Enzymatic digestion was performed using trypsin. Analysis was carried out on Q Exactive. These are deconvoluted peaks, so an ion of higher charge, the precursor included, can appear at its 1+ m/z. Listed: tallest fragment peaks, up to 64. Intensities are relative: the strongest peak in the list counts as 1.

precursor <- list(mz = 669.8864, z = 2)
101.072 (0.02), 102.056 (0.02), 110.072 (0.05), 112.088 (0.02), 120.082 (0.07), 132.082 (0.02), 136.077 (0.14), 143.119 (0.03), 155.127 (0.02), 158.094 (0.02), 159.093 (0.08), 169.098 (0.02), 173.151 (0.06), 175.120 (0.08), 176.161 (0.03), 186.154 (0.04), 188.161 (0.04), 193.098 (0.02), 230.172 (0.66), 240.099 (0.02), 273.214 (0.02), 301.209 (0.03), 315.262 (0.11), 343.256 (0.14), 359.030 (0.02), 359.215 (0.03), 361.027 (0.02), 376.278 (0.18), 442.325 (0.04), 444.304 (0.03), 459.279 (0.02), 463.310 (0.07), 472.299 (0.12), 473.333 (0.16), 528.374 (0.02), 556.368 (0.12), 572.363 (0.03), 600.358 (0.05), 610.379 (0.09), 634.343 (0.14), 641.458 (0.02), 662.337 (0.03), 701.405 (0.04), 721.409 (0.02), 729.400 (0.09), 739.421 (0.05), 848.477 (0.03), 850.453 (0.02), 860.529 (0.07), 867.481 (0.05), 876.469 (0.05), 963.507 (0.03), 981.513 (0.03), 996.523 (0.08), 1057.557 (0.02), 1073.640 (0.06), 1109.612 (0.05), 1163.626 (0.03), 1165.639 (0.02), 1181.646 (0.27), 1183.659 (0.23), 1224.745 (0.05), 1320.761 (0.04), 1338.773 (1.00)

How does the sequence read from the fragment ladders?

The precursor has m/z 669.8864 and charge 2+, which gives a neutral mass of 1337.758 Da.

y ladder, read from the C-terminal end, beginning with water plus a proton (19.018):
y1 376.278: +357.260 = K(+229.16)
y2 463.310: +87.032 = S
y3 610.379: +147.069 = F
y4 739.421: +129.042 = E
y5 867.481: +128.060 = Q
y6 996.523: +129.042 = E
From the final y ion to the whole peptide (MH+): 342.24 = L/I with the terminal +229.16

b fragments, read from the N-terminus, starting with one proton (1.007):
b1 343.256: +342.249 = L/I with the terminal +229.16
b2 472.299: +129.043 = E
b3 600.358: +128.059 = Q
b4 729.400: +129.042 = E
b5 876.469: +147.069 = F
b6 963.507: +87.038 = S
Final b -> MH+ less water: 357.25 = K(+229.16)

Record: peptide [TMT6plex]-LEQEFSK[TMT6plex], matched; mass 1337.760 Da, calculated. These steps cannot tell L from I.

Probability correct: 99%
Peak identities: 376.278 is y(1), 463.310 is y(2), 610.379 is y(3), 739.421 is y(4), 867.481 is y(5), 996.523 is y(6), 343.256 is b(1), 472.299 is b(2), 600.358 is b(3), 729.400 is b(4), 876.469 is b(5), 963.507 is b(6), 721.409 is y(4)-H2O, 850.453 is y(5)-NH3, 315.262 is a(1), 444.304 is a(2), 572.363 is a(3), 701.405 is a(4), 848.477 is a(5), 1338.773 is precursor, 101.072 is immonium Q, 102.056 is immonium E, 120.082 is immonium F, 230.172 is intact tag